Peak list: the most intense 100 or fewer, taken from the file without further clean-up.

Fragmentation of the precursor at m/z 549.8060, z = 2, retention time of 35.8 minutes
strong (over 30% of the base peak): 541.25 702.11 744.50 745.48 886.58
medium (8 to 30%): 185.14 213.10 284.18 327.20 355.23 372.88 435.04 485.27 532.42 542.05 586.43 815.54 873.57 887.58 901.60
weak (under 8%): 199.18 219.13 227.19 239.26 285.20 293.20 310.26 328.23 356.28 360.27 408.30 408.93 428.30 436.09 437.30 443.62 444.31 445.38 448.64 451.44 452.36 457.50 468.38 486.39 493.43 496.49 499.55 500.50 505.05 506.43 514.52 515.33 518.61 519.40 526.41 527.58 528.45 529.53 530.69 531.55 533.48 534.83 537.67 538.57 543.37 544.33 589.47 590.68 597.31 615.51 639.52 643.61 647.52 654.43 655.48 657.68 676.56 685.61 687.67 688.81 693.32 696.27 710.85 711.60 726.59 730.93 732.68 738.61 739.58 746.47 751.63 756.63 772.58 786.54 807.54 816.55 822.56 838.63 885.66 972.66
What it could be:
1. LVAAPTWANR (0.98)
Chemical formula: C50H79N15O13; Calculated monoisotopic mass: 1097.5982 Da; Share of listed intensity explained: 53%; Order not fixed by the main ion series: L1-V2, T6-W7, A8-R10
Peak labels: y6 at 744.50, p-H2O 2+ at 541.25, y8 at 886.58, y6 isotope at 745.48, b4 at 355.23, y8 isotope at 887.58, b3 at 284.18, b2 at 213.10, y7 at 815.54, a4 at 327.20, y6 2+ at 372.88, a2 at 185.14, y8-H2O 2+ at 435.04, y7 isotope at 816.55, b4 isotope at 356.28, b7 at 739.58, y3 at 360.27, b5 at 452.36

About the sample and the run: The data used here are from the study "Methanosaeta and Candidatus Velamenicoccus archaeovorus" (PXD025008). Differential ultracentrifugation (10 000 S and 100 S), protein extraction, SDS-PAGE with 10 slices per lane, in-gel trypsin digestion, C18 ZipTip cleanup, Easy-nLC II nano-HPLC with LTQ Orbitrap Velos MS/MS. Proteins were proteolysed with trypsin. The fragmentation method was CID, and the measurements were made on LTQ Orbitrap Velos. Low-resolution MS/MS; allow 0.5 m/z on fragment masses.